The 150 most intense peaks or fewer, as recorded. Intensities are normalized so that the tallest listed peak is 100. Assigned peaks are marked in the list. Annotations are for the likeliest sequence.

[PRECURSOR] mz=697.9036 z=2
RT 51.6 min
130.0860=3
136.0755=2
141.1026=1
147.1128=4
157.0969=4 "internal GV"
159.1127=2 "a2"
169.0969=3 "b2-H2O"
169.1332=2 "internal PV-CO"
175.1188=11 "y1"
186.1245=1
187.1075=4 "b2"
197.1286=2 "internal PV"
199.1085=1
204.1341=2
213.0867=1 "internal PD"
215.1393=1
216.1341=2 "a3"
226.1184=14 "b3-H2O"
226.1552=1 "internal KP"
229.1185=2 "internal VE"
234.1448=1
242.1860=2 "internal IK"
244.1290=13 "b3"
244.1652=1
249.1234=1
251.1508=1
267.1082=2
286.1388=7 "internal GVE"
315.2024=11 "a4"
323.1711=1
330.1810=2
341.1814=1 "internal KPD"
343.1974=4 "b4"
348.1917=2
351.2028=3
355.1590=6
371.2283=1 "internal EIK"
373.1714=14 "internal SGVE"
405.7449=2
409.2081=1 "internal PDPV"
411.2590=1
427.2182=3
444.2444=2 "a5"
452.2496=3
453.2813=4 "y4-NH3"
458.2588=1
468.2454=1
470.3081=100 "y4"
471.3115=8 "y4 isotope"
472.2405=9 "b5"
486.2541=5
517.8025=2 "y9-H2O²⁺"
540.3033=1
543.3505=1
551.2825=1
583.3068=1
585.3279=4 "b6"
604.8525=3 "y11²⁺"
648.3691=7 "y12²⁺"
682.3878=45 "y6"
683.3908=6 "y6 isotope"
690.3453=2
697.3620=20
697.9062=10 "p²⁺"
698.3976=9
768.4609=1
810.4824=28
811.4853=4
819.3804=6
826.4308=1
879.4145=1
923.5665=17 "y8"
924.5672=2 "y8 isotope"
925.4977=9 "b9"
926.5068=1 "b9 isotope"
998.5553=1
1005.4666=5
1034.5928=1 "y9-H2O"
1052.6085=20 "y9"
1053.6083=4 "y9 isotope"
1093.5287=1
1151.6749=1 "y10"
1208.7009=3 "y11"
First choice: VSGVEIKPDPVVR (99%)
Modified residues: none
Calculated mass: 1393.7929 Da
Intensity explained: 73%
Bonds covered: 9 of 12
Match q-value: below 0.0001
Protein match: Phosphatidylglycerol/phosphatidylinositol transfer protein (KK1_034933, A0A151RM68)
Position in protein: 42-54
Observed mass: 1393.793 Da
Residues whose order the peaks leave open: P8-D9, P10-V12

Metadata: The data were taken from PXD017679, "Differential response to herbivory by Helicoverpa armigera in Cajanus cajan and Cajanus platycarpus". The sample was sourced from Cajanus cajan. Experimental condition: material: leaf. Digestion: trypsin. The experiment used Q Exactive HF as its mass spectrometer.